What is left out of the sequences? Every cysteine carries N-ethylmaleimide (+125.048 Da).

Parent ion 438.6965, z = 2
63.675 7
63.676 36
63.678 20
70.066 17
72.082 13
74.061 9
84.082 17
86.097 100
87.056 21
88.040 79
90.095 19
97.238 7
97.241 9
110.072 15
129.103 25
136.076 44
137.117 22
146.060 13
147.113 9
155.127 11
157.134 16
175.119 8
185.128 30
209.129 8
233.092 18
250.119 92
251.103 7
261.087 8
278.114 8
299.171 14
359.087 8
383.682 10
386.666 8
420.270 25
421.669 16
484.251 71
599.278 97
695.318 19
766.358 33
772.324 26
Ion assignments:
- a1, 87.056
- imm(D), 88.040
- imm(Y), 136.076
- y1, 185.128
- a2, 250.119
- b2-NH3, 261.087
- b2, 278.114
- y2, 299.171
- y4, 484.251
- y5, 599.278
Best candidate: NYDGQNR[Label:13C(6)15N(4)]
ID confidence: fairly confident
Elemental formula: C28[13C]6H51N9[15N]4O14 | Calculated monoisotopic mass: 875.3761 Da | Mass error: +2.7 ppm | Explained intensity: 46% | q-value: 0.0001 | Protein match: LD07162p (vig, Q9V426) | Location: 211-217 | Order not shown by the fragments: N1-Y2, G4-Q5

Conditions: Biological source: Drosophila melanogaster. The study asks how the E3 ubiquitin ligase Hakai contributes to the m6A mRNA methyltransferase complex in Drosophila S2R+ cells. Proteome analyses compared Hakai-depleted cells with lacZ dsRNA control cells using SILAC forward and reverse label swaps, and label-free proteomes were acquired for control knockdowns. The sample: strain: S2R+; material: cells; silac mix: Hakai knockdown (heavy) vs lacZ control knockdown (light), forward. Enzymatic digestion was performed using trypsin. Instrument = Q Exactive Plus; fragmentation = HCD.